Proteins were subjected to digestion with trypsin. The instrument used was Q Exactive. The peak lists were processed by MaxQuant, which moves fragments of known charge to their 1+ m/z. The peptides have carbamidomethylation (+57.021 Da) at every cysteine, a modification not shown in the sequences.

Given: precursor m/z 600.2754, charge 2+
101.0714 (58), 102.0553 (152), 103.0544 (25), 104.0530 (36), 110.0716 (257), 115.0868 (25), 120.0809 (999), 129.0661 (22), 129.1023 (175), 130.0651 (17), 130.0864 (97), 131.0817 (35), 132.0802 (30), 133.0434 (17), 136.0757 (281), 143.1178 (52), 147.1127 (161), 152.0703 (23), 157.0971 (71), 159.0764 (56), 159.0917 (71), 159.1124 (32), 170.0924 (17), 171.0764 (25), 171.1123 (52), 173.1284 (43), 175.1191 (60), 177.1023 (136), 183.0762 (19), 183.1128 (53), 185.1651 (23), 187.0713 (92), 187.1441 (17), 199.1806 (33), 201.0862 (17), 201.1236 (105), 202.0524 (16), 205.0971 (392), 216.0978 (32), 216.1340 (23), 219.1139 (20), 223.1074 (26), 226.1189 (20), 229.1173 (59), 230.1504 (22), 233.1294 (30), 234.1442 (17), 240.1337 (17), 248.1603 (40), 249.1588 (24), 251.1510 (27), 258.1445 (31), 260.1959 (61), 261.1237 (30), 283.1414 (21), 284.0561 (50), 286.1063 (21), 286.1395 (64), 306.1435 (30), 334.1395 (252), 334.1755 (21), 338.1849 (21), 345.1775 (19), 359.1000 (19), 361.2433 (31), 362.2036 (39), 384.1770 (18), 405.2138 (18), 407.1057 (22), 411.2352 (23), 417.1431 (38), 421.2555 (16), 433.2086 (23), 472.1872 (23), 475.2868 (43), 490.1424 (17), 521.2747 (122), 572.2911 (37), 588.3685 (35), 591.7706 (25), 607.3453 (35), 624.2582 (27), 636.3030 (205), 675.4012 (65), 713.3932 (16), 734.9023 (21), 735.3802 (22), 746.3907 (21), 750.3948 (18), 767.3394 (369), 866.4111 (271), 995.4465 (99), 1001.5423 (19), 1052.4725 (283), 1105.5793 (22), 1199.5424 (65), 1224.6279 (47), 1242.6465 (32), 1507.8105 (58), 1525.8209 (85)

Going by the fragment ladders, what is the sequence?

Precursor record: m/z 600.2754 | charge 2+ | neutral mass 1198.536 Da.

Reading the y ions from the C-terminus, with water plus a proton (19.018) as the start:
y1 147.1127: +128.0949 = K
y2 260.1959: +113.0832 = L/I
y3 361.2433: +101.0474 = T
y4 521.2747: +160.0314 = C(+57.02)
y5 636.3030: +115.0283 = D
y6 767.3394: +131.0364 = M
y7 866.4111: +99.0717 = V
y8 995.4465: +129.0354 = E
y9 1052.4725: +57.0260 = G
From: last y ion; to: whole peptide (MH+); difference: 147.07 = F

The b ions, taken from the N-terminus, build up from a proton (1.007):
b2 205.0971: +204.0898 = maybe F + G; order not shown
b3 334.1395: +129.0424 = E
b4 433.2086: +99.0691 = V

The match is the peptide FGEVMDCTIK. Its calculated mass is 1198.536 Da. The ladders do not distinguish L from I.

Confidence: secure, 99%
Assignments: 120.0809 Imm-F, 205.0971 b2, 767.3394 y6, 1052.4725 y9, 866.4111 y7, 334.1395 b3, 636.3030 y5, 129.1023 y1-H2O, 147.1127 y1, 102.0553 Imm-E, 177.1023 a2, 521.2747 y4, 201.1236 internal EV-CO, 995.4465 y8, 130.0864 y1-NH3, 187.0713 internal GE, 1199.5424 precursor, 286.1395 internal GEV, 260.1959 y2, 229.1173 internal EV, 159.0764 internal GE-CO, 104.0530 Imm-M, 361.2433 y3, 306.1435 a3, 433.2086 b4, 407.1057 internal MDC, 384.1770 y6^2, 405.2138 a4, 133.0434 Imm-C(cam)